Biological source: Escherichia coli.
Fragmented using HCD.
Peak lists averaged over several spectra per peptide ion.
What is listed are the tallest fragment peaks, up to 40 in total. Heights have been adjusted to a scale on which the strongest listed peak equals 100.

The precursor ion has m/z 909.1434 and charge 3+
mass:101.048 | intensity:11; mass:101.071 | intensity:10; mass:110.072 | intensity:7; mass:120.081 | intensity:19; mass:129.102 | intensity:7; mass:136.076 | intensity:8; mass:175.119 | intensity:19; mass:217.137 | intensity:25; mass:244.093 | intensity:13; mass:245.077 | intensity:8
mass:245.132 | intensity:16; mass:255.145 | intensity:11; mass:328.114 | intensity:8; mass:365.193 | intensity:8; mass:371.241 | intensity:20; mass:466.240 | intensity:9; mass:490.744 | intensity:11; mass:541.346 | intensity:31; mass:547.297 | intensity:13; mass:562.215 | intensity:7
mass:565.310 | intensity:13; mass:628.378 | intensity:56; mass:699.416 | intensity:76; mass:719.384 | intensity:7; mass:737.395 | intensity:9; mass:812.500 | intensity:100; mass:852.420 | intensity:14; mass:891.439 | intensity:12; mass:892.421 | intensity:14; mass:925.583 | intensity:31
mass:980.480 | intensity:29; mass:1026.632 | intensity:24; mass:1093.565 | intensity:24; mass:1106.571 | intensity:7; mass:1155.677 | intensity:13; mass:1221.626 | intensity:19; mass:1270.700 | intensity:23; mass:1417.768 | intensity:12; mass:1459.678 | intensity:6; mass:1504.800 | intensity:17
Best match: LNHTVTADQLQSFDETILASGIVPR
Conf.: almost certain, 99%
Molecular formula: C119H193N33O40; Theoretical neutral mass: 2724.4083 Da; Share of listed intensity explained: 82%; Bonds covered: 19 of 24
Fragment matches: 175.119 is y1, 371.241 is y3, 541.346 is y5, 628.378 is y6, 699.416 is y7, 812.500 is y8, 925.583 is y9, 1026.632 is y10, 1155.677 is y11, 1270.700 is y12, 1417.768 is y13, 1504.800 is y14, 365.193 is b3, 466.240 is b4, 565.310 is b5, 737.395 is b7, 852.420 is b8, 980.480 is b9, 490.744 is b9^2, 1093.565 is b10, 1221.626 is b11, 255.145 is y2-NH3, 719.384 is b7-H2O, 244.093 is internal DQ, 245.077 is internal DE, 101.071 is immonium Q, 110.072 is immonium H, 120.081 is immonium F